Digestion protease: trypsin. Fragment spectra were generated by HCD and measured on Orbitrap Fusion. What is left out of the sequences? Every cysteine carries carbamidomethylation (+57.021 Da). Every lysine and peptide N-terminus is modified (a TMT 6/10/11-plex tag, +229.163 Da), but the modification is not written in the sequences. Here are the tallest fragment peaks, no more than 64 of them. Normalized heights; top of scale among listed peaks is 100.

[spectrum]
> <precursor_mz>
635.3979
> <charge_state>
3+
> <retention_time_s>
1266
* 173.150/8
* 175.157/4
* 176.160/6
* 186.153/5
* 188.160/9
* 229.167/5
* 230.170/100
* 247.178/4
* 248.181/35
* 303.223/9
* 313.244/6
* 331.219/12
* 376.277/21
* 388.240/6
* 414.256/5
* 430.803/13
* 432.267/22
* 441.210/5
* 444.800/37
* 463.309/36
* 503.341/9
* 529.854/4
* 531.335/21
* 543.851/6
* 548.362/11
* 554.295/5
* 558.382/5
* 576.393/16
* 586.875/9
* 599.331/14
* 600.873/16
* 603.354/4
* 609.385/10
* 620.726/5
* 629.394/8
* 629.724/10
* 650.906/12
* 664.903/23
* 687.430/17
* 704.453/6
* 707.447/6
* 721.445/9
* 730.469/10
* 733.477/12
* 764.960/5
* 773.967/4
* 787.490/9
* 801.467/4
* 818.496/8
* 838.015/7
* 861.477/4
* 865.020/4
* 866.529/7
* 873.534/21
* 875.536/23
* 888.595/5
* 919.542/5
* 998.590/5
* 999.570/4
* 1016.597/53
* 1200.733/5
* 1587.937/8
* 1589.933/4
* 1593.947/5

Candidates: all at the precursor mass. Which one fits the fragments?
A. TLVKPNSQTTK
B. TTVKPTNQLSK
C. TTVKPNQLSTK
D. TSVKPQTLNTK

Best fit: B
The b and y ions that match come to 4 for A, 20 for B, 11 for C and 7 for D.

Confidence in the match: 99%
Fragment ions: 230.170: intact tag, 1016.597: y_7, 444.800: b_4++, 463.309: y_2, 664.903: b_8++, 432.267: b_2, 376.277: y_1, 531.335: b_3, 687.430: y_8++, 600.873: b_7++, 576.393: y_3, 331.219: b_1, 629.724: precursor-NH3+++, 787.490: y_10++, 303.223: a_1, 503.341: a_3, 721.445: b_9++, 818.496: y_5, 629.394: precursor-H2O+++, 543.851: b_6++, 704.453: y_4, 441.210: internal PTNQ, 919.542: y_6, 888.595: b_4, 554.295: internal PTNQL, 998.590: y_7-H2O, 558.382: y_3-H2O, 414.256: b_2-H2O, 1200.733: b_7, 764.960: b_10++, 999.570: y_7-NH3, 801.467: y_5-NH3